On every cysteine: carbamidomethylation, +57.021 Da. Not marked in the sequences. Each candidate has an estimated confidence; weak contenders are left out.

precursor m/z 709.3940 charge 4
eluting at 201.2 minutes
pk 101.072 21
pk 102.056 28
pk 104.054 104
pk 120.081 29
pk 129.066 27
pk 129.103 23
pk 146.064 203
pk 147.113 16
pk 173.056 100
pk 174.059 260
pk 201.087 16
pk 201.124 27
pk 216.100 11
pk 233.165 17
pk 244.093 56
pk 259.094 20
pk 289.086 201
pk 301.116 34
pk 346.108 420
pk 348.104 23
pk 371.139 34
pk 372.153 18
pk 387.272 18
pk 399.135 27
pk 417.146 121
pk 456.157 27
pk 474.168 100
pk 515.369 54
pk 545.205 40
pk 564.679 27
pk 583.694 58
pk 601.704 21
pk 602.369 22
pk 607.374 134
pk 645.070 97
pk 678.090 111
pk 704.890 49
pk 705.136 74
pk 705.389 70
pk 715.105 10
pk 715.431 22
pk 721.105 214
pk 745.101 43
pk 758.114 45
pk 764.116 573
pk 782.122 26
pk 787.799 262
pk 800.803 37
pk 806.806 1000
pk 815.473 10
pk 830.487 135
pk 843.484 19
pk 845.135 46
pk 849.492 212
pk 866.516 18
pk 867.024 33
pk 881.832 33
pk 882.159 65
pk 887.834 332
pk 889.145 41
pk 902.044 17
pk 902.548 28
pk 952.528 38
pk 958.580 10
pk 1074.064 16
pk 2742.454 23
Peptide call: [Acetyl]-MDGAGAEEVLAPLRLAVRQQGDLVRK [0.99]
Formula: C121H208N38O38S
Calculated monoisotopic mass: 2833.5232 Da
Mass error: +8.3 ppm
Explained intensity: 88%
Cleavages seen: 14 of 25
From protein: Glycine--tRNA ligase (GARS1, P41250)
Taxon: Homo sapiens
Residues the ladder does not order: P12-Q19, Q20-D22, L23-R25
What each peak is:
147.113  y_1
515.369  y_4
815.473  y_7
583.694  y_15(3+)
607.374  y_16(3+)
645.070  y_17(3+)
678.090  y_18(3+)
721.105  y_19(3+)
764.116  y_20(3+)
787.799  y_21(3+)
806.806  y_22(3+)
830.487  y_23(3+)
849.492  y_24(3+)
887.834  y_25(3+)
174.059  b_1
289.086  b_2
346.108  b_3
417.146  b_4
474.168  b_5
545.205  b_6
129.103  y_1-H2O
866.516  y_15-NH3(2+)
902.044  y_16-NH3(2+)
958.580  y_17-NH3(2+)
399.135  b_4-H2O
456.157  b_5-H2O
146.064  a_1
704.890  precursor-H2O(4+)
705.136  precursor-NH3(4+)
129.066  int GA
173.056  int DG
201.087  int AE
244.093  int DGA
259.094  int EE
301.116  int QGD
101.072  imm(Q)
102.056  imm(E)
104.054  imm(M)
705.389  precursor-NH3(4+) 13C
867.024  y_15-NH3(2+) 13C
902.548  y_16-NH3(2+) 13C

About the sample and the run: In terms of species, the sample is from Homo sapiens. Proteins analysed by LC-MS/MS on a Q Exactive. Experimental condition: method: Q Exactive, LC-MS/MS. Fragmented by HCD.